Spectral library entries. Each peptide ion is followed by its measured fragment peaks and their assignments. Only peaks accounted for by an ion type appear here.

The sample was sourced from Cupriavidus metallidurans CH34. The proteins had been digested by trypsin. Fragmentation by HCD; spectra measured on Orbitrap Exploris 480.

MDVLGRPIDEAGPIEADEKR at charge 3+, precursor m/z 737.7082
{175.1190, 439} [y1],
{247.0746, 858} [b2],
{303.2129, 310} [y2],
{346.1406, 294} [b3],
{415.2296, 302} [y3-NH3],
{432.2568, 276} [y3],
{479.2526, 370} [y8^2],
{618.3174, 499} [y5],
{729.3592, 322} [y6-H2O],
{747.3616, 999} [y6],
{860.4467, 353} [y7],
{876.9459, 437} [y16^2],
{933.4899, 428} [y17^2],
{957.5056, 363} [y8],
{983.0158, 300} [y18^2],
{1014.5201, 511} [y9],
{1040.5338, 483} [y19^2],
{1126.5507, 293} [b10],
{1254.6125, 629} [b12]
Estimated confidence: very high